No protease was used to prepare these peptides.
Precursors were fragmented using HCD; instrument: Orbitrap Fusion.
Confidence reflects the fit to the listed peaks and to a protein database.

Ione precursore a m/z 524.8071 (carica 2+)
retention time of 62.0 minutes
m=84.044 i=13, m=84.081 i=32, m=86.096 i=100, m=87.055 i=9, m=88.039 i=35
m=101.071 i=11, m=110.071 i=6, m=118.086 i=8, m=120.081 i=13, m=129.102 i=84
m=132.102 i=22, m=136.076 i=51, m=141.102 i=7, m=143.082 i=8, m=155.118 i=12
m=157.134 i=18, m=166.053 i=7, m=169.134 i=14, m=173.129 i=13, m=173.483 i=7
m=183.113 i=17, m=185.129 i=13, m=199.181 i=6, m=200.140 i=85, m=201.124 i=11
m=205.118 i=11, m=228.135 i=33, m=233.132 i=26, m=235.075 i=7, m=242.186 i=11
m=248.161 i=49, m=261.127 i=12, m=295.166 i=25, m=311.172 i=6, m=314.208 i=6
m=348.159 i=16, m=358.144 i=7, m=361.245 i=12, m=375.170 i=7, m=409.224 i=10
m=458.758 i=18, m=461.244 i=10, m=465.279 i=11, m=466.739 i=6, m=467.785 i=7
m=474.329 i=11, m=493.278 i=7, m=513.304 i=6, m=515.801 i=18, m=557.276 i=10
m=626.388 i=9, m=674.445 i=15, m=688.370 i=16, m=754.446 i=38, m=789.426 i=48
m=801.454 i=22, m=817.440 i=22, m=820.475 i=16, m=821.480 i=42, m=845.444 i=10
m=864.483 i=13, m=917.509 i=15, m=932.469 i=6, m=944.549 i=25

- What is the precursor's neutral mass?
  Take the m/z, subtract 1.00728, multiply what remains by 2, and you get 1047.600 Da.

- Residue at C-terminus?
  Threonine, written T.

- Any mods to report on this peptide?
  Yep: oxidation on M3.

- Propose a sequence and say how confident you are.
  NLM[Oxidation]SIIIKT
P(correct): 99%

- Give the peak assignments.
  86.10 imm. L/I | 200.14 a2 | 248.16 y2 | 821.48 y7 | 228.14 b2 | 84.08 imm. K-NH3 | 801.45 b7 | 515.80 parent-H2O++ | 688.37 b6 | 348.16 internal LM[Oxidation]S | 674.45 y6 | 361.25 y3 | 465.28 b8++ | 474.33 y4 | 557.28 b5-H2O | 461.24 internal LM[Oxidation]SI | 87.06 a1 | 358.14 b3-NH3 | 375.17 b3 | 467.79 y8++ | 311.17 b3-CH4SO | 314.21 internal SII

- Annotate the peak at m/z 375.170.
  Assignment for m/z 375.170: b3, i.e. the first 3 residues (NLM), charge 1+.